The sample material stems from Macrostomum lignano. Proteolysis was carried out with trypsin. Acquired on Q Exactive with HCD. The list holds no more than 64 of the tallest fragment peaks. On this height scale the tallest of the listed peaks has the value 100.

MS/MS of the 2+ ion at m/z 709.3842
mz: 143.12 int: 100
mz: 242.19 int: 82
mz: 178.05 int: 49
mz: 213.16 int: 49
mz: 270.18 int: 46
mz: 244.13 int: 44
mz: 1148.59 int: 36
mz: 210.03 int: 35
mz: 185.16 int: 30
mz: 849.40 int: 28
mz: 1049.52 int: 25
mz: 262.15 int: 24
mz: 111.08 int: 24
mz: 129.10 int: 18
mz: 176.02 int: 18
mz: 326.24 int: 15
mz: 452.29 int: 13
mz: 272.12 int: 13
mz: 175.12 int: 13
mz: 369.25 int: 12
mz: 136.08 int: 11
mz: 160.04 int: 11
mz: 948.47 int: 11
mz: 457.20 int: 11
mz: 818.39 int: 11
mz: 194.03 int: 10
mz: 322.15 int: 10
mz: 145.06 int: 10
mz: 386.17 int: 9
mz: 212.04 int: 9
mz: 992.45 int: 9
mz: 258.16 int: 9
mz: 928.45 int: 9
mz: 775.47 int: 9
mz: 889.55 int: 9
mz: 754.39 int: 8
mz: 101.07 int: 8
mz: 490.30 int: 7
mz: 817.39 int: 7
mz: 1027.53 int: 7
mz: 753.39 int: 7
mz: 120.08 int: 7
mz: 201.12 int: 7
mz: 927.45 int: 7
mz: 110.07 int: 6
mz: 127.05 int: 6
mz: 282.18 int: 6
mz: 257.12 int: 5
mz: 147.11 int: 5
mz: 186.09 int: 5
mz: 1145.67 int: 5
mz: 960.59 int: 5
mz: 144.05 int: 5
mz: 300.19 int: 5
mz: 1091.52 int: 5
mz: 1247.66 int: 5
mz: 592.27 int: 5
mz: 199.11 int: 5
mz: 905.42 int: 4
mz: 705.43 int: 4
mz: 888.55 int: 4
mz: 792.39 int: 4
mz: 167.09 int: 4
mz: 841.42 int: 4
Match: (cam)-IVVTVGTVTNDSR
Posterior probability: 0.75
Precursor neutral mass: 1416.754 Da
Marked peaks:
mz: 143.12 int: 100 ion: a1
mz: 242.19 int: 82 ion: a2
mz: 178.05 int: 49 ion: unassigned
mz: 213.16 int: 49 ion: unassigned
mz: 270.18 int: 46 ion: b2
mz: 244.13 int: 44 ion: unassigned
mz: 1148.59 int: 36 ion: y11
mz: 210.03 int: 35 ion: unassigned
mz: 185.16 int: 30 ion: unassigned
mz: 849.40 int: 28 ion: y8
mz: 1049.52 int: 25 ion: y10
mz: 262.15 int: 24 ion: y2
mz: 111.08 int: 24 ion: unassigned
mz: 129.10 int: 18 ion: unassigned
mz: 176.02 int: 18 ion: unassigned
mz: 326.24 int: 15 ion: unassigned
mz: 452.29 int: 13 ion: b4-H2O
mz: 272.12 int: 13 ion: unassigned
mz: 175.12 int: 13 ion: y1
mz: 369.25 int: 12 ion: b3
mz: 136.08 int: 11 ion: unassigned
mz: 160.04 int: 11 ion: unassigned
mz: 948.47 int: 11 ion: y9
mz: 457.20 int: 11 ion: unassigned
mz: 818.39 int: 11 ion: unassigned
mz: 194.03 int: 10 ion: unassigned
mz: 322.15 int: 10 ion: unassigned
mz: 145.06 int: 10 ion: unassigned
mz: 386.17 int: 9 ion: unassigned
mz: 212.04 int: 9 ion: unassigned
mz: 992.45 int: 9 ion: unassigned
mz: 258.16 int: 9 ion: unassigned
mz: 928.45 int: 9 ion: unassigned
mz: 775.47 int: 9 ion: unassigned
mz: 889.55 int: 9 ion: unassigned
mz: 754.39 int: 8 ion: unassigned
mz: 101.07 int: 8 ion: unassigned
mz: 490.30 int: 7 ion: unassigned
mz: 817.39 int: 7 ion: unassigned
mz: 1027.53 int: 7 ion: unassigned
mz: 753.39 int: 7 ion: unassigned
mz: 120.08 int: 7 ion: unassigned
mz: 201.12 int: 7 ion: VT internal
mz: 927.45 int: 7 ion: unassigned
mz: 110.07 int: 6 ion: unassigned
mz: 127.05 int: 6 ion: unassigned
mz: 282.18 int: 6 ion: VVT-H2O internal
mz: 257.12 int: 5 ion: unassigned
mz: 147.11 int: 5 ion: unassigned
mz: 186.09 int: 5 ion: unassigned
mz: 1145.67 int: 5 ion: unassigned
mz: 960.59 int: 5 ion: unassigned
mz: 144.05 int: 5 ion: unassigned
mz: 300.19 int: 5 ion: VVT internal
mz: 1091.52 int: 5 ion: unassigned
mz: 1247.66 int: 5 ion: y12
mz: 592.27 int: 5 ion: y5
mz: 199.11 int: 5 ion: unassigned
mz: 905.42 int: 4 ion: unassigned
mz: 705.43 int: 4 ion: unassigned
mz: 888.55 int: 4 ion: unassigned
mz: 792.39 int: 4 ion: y7
mz: 167.09 int: 4 ion: unassigned
mz: 841.42 int: 4 ion: unassigned